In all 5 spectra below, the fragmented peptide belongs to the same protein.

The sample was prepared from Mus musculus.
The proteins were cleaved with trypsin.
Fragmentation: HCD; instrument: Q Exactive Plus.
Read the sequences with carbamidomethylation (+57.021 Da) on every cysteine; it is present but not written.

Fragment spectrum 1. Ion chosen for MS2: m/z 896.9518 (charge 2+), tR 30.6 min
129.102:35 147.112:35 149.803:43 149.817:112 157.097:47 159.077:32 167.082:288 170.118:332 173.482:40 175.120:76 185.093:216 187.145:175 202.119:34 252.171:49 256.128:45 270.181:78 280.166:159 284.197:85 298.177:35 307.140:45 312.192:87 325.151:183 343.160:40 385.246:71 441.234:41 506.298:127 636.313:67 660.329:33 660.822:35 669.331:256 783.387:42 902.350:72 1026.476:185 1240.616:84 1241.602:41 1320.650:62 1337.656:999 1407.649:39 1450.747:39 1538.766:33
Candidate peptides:
* SAPSIPK(+86.04)ENFSCLTR, 90%
Ion assignments:
157.097  PS-28 internal
159.077  b(2)
167.082  PS-18 internal
175.120  y(1)
185.093  PS internal
256.128  b(3)
280.166  PSI-18 internal
284.197  PK(+86.04)-28 internal
298.177  PSI internal
312.192  PK(+86.04) internal
325.151  b(4)-18
343.160  b(4)
441.234  PK(+86.04)E internal
636.313  y(5)
660.329  y(10)-18^2
660.822  y(10)-17^2
669.331  y(10)^2
783.387  y(6)
1026.476  y(8)
1240.616  y(9)
1320.650  y(10)-17
1337.656  y(10)
1450.747  y(11)

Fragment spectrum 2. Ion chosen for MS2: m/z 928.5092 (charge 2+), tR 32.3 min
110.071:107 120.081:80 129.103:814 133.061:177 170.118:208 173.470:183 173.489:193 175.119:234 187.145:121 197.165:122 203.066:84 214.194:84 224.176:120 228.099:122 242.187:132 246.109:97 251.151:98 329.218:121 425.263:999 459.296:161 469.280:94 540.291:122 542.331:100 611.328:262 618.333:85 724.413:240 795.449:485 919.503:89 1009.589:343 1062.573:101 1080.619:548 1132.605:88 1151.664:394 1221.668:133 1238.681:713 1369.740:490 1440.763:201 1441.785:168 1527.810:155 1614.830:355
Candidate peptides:
* KLSSAMSAAK(+86.04)AIADHIR, 90%
Ion assignments:
110.071  imm. H
175.119  y(1)
214.194  a(2)
224.176  b(2)-18
228.099  SSA-18 internal
242.187  b(2)
246.109  SSA internal
251.151  HI internal
329.218  b(3)
425.263  y(3)
469.280  b(5)-18
540.291  y(4)
611.328  y(5)
618.333  b(6)
724.413  y(6)
795.449  y(7)
919.503  parent-18^2
1009.589  y(8)
1080.619  y(9)
1132.605  b(11)
1151.664  y(10)
1221.668  y(11)-17
1238.681  y(11)
1369.740  y(12)
1440.763  y(13)
1527.810  y(14)
1614.830  y(15)

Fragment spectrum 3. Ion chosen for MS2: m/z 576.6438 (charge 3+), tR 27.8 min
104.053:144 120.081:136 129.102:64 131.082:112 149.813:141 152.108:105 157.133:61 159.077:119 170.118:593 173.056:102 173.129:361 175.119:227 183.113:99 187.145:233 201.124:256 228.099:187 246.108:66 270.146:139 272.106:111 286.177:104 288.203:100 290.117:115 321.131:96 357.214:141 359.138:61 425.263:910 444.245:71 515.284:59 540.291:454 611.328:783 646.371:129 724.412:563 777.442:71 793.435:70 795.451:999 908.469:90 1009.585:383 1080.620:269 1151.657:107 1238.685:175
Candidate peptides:
* LSSAMSAAK(+86.04)AIADHIR, 90%
Ion assignments:
104.053  imm. M
131.082  SA-28 internal
159.077  SA internal
173.129  a(2)
175.119  y(1)
183.113  b(2)-18
201.124  b(2)
228.099  SSA-18 internal
246.108  SSA internal
270.146  b(3)-18
272.106  SAM-18 internal
286.177  AK(+86.04) internal
288.203  y(2)
290.117  SAM internal
357.214  AAK(+86.04) internal
425.263  y(3)
444.245  SAAK(+86.04) internal
540.291  y(4)
611.328  y(5)
724.412  y(6)
777.442  y(7)-18
795.451  y(7)
1009.585  y(8)
1080.620  y(9)
1151.657  y(10)
1238.685  y(11)

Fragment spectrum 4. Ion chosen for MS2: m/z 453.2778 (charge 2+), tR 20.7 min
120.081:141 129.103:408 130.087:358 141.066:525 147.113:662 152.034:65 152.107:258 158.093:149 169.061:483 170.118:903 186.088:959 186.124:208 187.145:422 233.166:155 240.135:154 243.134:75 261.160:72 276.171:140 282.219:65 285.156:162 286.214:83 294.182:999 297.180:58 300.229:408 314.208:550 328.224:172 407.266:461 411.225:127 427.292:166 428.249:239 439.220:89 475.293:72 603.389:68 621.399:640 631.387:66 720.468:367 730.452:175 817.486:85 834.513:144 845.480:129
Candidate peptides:
* ANVK(+86.04)IFK, 90%
Ion assignments:
120.081  imm. F
129.103  y(1)-18
130.087  y(1)-17
147.113  y(1)
158.093  a(2)
169.061  b(2)-17
186.088  b(2)
233.166  IF-28 internal
261.160  IF internal
276.171  y(2)-18
285.156  b(3)
286.214  VK(+86.04)-28 internal
294.182  y(2)
300.229  K(+86.04)I-28 internal
314.208  VK(+86.04) internal
328.224  K(+86.04)I internal
407.266  y(3)
427.292  VK(+86.04)I internal
428.249  NVK(+86.04) internal
475.293  K(+86.04)IF internal
603.389  y(4)-18
621.399  y(4)
720.468  y(5)
817.486  y(6)-17
834.513  y(6)

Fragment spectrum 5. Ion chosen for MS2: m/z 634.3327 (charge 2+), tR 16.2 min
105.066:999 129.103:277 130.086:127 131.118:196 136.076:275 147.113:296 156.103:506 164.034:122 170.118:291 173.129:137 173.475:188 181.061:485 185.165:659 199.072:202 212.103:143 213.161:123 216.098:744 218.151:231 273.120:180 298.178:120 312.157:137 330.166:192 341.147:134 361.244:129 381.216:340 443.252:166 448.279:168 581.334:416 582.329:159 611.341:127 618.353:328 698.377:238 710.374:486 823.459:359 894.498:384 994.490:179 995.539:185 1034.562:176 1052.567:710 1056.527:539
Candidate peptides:
* SQGTALEK(+72.02)YAK, 90%
Ion assignments:
129.103  y(1)-18
130.086  y(1)-17
136.076  imm. Y
147.113  y(1)
199.072  b(2)-17
216.098  b(2)
218.151  y(2)
273.120  b(3)
312.157  EK(+72.02)-18 internal
330.166  EK(+72.02) internal
381.216  y(3)
443.252  LEK(+72.02) internal
581.334  y(4)
710.374  y(5)
823.459  y(6)
894.498  y(7)
995.539  y(8)
1034.562  y(9)-18
1052.567  y(9)

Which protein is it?
Malate dehydrogenase, cytoplasmic (Mdh1, P14152).

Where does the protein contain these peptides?
ANVKIFK (104-110), SQGTALEKYAK (111-121), SAPSIPKENFSCLTR (143-157), KLSSAMSAAKAIADHIR (239-255), LSSAMSAAKAIADHIR (240-255).

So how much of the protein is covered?
Of the 334 residues in the protein, the peptides cover 50, or 15%.